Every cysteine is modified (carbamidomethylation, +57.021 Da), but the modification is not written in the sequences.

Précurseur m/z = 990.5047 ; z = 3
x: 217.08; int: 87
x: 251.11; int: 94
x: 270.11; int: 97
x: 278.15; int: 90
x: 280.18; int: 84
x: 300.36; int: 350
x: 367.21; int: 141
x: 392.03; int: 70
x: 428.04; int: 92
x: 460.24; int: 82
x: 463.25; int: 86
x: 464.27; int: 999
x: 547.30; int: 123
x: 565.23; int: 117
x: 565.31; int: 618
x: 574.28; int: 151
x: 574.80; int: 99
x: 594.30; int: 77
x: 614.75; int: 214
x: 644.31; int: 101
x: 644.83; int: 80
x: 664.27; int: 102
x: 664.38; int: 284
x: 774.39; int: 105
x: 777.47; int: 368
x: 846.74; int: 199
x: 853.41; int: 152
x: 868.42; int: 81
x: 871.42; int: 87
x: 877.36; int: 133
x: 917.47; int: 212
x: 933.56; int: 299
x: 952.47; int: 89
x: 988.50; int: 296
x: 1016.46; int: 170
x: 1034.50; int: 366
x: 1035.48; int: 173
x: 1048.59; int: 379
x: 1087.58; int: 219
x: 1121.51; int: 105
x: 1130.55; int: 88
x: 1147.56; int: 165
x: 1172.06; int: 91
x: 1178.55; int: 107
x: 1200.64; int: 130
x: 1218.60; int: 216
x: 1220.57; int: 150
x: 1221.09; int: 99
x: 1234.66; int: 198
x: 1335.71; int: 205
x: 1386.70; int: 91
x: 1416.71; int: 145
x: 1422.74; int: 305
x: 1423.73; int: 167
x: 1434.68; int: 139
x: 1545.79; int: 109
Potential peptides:
1) ILGQEGDASYLASEISTWDGVIVTPSEK(+4.03), almost certain
PTMs: a SILAC label on K28
Molecular formula: C131H201[2H]4N31O47
Monoisotopic mass: 2968.4855 Da
Precursor mass error: +2.3 ppm
Intensity explained: 55%
Backbone bonds with an ion: 16 of 27
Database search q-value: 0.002
Organism: Homo sapiens
Order not fixed by the main ion series: I1-S9, S13-E14, G20-V21, E27-K28
Identified fragments: 464.27 [y4]; 565.31 [y5]; 1048.59 [y10]; 777.47 [y7]; 1034.50 [b10]; 1422.74 [y13]; 933.56 [y9]; 664.38 [y6]; 1218.60 [b12]; 1335.71 [y12]; 1234.66 [y11]; 1016.46 [b10-H2O]; 1147.56 [b11]; 853.41 [b9-H2O]; 367.21 [y3]; 1434.68 [b14]; 547.30 [y5-H2O]; 251.11 [SY internal]; 1130.55 [b11-NH3]; 871.42 [b9]; 217.08 [SE internal]; 280.18 [y2]

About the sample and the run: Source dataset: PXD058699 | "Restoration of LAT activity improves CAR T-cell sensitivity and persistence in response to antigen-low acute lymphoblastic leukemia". Taxonomy: Homo sapiens. Sample conditions: strain: Jurkat (CD22BBz CAR clone) co-incubated with NALM6; material: cells; time: 15 min co-incubation; extract: phosphopeptides (TiO2 and Fe-NTA enrichment); fraction: high pH fraction 6. Proteins were cut into peptides with trypsin. Note that the data were acquired on Q Exactive HF-X with HCD fragmentation.